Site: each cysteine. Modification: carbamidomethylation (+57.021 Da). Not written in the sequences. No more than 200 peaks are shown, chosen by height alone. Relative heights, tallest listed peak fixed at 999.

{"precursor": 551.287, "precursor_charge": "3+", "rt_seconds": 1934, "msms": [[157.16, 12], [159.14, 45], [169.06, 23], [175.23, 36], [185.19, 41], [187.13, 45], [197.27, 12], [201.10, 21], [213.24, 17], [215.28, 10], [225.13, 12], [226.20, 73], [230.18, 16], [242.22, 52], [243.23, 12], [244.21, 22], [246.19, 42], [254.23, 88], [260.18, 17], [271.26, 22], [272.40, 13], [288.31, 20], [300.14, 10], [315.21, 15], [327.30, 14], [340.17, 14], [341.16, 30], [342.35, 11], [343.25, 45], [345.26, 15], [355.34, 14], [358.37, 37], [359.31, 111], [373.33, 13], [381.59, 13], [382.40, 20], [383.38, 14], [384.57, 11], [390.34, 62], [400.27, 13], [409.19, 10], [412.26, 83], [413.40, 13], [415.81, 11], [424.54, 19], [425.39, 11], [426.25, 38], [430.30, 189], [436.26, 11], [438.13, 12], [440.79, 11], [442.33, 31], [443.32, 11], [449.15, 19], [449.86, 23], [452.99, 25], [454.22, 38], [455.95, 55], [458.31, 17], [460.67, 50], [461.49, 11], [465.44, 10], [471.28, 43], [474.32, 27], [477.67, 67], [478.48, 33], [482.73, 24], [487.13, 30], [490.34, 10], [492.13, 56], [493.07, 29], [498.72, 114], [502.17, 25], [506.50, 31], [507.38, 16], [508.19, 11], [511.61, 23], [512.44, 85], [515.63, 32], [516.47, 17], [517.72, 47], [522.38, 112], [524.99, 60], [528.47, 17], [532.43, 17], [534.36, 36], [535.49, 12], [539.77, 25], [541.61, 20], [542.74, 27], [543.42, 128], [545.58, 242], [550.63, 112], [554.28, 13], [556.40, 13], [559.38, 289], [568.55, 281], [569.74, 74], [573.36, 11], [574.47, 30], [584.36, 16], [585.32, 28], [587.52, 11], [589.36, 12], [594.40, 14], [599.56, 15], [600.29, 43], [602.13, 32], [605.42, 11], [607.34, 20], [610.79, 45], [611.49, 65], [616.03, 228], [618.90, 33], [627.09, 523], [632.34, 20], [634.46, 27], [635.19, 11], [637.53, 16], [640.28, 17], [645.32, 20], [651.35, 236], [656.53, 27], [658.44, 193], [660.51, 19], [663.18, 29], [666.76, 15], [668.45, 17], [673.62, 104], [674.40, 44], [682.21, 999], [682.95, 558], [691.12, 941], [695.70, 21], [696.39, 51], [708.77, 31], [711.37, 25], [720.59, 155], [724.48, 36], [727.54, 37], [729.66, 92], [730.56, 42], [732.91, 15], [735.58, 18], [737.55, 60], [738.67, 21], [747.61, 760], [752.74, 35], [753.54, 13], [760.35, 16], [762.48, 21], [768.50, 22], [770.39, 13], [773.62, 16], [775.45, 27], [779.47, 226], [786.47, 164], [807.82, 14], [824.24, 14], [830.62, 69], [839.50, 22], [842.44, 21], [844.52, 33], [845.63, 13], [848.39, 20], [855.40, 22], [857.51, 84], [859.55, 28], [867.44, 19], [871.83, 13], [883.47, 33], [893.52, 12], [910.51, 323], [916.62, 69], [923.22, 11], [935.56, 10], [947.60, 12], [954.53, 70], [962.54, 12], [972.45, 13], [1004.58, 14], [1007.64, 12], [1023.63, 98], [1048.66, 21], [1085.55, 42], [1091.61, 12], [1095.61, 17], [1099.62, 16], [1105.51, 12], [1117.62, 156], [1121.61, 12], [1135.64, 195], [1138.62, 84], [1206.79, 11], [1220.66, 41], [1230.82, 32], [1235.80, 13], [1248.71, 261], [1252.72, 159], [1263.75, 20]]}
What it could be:
1. GTIQNDIMKEYIAR - 99%
Modified residues: none | Formula: C71H118N20O23S | Intensity explained: 34% | Order not shown by the fragments: G1-T2
Assignments: 159.14 [b2], 175.23 [y1], 244.21 [a3], 246.19 [y2], 254.23 [b3-H2O], 359.31 [y3], 498.72 [y12 3+], 512.44 [y8 2+], 522.38 [y4], 545.58 [p-H2O 3+], 627.09 [y10 2+], 651.35 [y5], 691.12 [y11 2+], 747.61 [y12 2+], 762.48 [y6-NH3], 779.47 [y6], 910.51 [y7], 1023.63 [y8], 1138.62 [y9], 1252.72 [y10]

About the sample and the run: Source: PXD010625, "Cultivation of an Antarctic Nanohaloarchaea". Recorded for this sample: run type: fraction series; organism: Candidatus Nanohaloarchaeum antarcticus with Halorubrum lacusprofundi (enrichment co-culture); material: cells (whole cell protein extract); extract: SDS-PAGE gel slice, in-gel trypsin digest; fraction: gel slice 52-95 kDa. The proteins underwent trypsin digestion. The peptides were measured on Orbitrap Fusion Lumos. Fragment masses are of low resolution, good to about 0.5 m/z.